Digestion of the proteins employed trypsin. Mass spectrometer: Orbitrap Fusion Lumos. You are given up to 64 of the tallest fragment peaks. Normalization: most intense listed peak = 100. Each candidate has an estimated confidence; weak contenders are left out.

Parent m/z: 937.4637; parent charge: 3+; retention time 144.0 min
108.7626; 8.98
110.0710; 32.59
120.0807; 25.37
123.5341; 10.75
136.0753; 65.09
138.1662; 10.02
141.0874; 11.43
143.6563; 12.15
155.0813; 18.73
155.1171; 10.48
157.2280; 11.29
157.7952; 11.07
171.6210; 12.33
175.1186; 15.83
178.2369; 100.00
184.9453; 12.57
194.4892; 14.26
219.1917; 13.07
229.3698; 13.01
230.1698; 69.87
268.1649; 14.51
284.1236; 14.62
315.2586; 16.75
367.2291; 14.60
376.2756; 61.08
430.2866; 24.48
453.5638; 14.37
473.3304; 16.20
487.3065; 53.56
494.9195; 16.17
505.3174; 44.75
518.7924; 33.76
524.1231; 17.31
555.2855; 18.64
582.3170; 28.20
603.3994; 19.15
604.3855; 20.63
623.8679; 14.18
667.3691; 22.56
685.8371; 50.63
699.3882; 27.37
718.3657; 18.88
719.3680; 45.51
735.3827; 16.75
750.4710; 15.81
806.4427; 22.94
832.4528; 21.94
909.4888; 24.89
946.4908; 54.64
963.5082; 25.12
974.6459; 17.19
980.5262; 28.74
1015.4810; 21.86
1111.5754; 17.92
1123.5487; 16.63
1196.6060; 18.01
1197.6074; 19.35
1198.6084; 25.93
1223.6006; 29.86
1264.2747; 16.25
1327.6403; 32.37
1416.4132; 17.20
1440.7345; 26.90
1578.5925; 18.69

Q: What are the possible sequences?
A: (tmt)-GFGNNLNYNFLESMALENHGLAR, probability 0.99

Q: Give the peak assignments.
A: 230.1698 (cleaved tag) | 136.0753 (imm Y) | 946.4908 (b7+) | 719.3680 (b5+) | 110.0710 (imm H) | 1327.6403 (y12+) | 1223.6006 (b9+) | 980.5262 (y9+) | 1440.7345 (y13+) | 1198.6084 (y11+) | 120.0807 (imm F) | 963.5082 (y9-NH3+) | 909.4888 (y8+) | 667.3691 (y6+) | 832.4528 (b6+) | 1111.5754 (y10+) | 175.1186 (y1+)